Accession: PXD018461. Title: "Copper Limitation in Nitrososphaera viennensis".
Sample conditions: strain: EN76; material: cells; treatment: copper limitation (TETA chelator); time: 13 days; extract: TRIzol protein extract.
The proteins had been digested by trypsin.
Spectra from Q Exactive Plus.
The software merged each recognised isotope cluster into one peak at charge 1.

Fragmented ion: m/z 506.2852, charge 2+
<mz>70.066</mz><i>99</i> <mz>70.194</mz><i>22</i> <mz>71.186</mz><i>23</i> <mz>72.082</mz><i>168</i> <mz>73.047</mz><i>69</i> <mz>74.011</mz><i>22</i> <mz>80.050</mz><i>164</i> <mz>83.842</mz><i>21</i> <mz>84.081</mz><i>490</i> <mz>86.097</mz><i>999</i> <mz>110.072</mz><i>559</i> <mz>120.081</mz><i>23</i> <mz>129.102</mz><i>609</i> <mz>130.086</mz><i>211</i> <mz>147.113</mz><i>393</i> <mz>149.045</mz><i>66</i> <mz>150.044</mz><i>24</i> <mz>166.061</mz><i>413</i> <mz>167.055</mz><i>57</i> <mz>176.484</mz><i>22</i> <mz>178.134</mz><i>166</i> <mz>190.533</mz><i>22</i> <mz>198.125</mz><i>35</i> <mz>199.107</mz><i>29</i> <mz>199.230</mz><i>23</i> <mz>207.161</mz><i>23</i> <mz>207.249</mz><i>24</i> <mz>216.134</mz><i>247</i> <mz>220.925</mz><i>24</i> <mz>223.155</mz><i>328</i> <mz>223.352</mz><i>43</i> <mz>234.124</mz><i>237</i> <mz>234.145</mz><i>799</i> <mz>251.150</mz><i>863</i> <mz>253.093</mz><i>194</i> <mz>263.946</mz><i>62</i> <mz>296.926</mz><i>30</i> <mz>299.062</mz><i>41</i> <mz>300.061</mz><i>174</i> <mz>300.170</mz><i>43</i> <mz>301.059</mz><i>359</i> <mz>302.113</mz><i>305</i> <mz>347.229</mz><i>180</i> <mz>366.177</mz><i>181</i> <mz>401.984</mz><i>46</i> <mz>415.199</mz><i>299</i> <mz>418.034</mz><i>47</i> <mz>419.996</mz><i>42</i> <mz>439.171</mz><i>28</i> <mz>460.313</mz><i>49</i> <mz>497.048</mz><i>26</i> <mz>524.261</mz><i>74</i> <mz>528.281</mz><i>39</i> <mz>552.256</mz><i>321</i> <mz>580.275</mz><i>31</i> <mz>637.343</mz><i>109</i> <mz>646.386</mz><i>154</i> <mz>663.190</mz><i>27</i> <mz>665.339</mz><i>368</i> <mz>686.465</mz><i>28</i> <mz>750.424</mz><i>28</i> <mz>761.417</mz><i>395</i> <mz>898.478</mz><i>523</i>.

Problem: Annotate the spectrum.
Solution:
147.113,y1
234.145,y2
347.229,y3
460.313,y4
646.386,y5
761.417,y6
898.478,y7
251.150,b2
366.177,b3
552.256,b4
665.339,b5
129.102,y1-H2O
130.086,y1-NH3
216.134,y2-H2O
223.155,a2
524.261,a4
637.343,a5
253.093,internal HD
300.170,internal WL
302.113,internal DW
415.199,internal DWL
439.171,internal HDW
528.281,internal DWLI
84.081,immonium K-NH3
86.097,immonium L/I
110.072,immonium H

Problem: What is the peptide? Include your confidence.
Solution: {"LHDWLISK": "very strong, 99%"}

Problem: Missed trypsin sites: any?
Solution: Zero.

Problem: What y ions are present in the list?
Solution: y1, y2, y3, y4, y5, y6 and y7.